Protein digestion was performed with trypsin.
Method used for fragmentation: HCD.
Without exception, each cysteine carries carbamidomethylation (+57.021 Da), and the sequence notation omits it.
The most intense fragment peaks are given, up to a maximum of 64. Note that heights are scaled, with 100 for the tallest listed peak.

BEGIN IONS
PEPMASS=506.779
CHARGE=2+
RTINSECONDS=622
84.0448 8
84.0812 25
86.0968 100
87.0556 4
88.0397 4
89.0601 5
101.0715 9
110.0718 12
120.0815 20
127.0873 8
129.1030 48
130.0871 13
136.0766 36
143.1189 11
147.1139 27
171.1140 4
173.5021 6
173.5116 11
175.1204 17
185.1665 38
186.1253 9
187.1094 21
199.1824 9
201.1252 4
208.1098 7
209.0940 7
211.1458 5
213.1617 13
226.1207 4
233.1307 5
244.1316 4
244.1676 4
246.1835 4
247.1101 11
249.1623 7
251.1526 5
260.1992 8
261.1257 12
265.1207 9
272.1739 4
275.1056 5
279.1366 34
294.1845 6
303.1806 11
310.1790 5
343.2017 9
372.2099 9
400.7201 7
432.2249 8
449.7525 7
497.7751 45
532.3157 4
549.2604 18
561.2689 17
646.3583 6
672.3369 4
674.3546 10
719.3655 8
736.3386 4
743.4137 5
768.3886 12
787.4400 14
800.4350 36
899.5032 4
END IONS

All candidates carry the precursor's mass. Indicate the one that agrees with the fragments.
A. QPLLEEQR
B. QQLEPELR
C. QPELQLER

Answer: A

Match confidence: almost certain
Peak assignments: y1 = 175.1204; y2 = 303.1806; y3 = 432.2249; y4 = 561.2689; y5 = 674.3546; y6 = 787.4400; b2 = 226.1207; b2-H2O = 208.1098; b2-NH3 = 209.0940; a1 = 101.0715; p-H2O^2 = 497.7751; immonium E-H2O = 84.0448; immonium L/I = 86.0968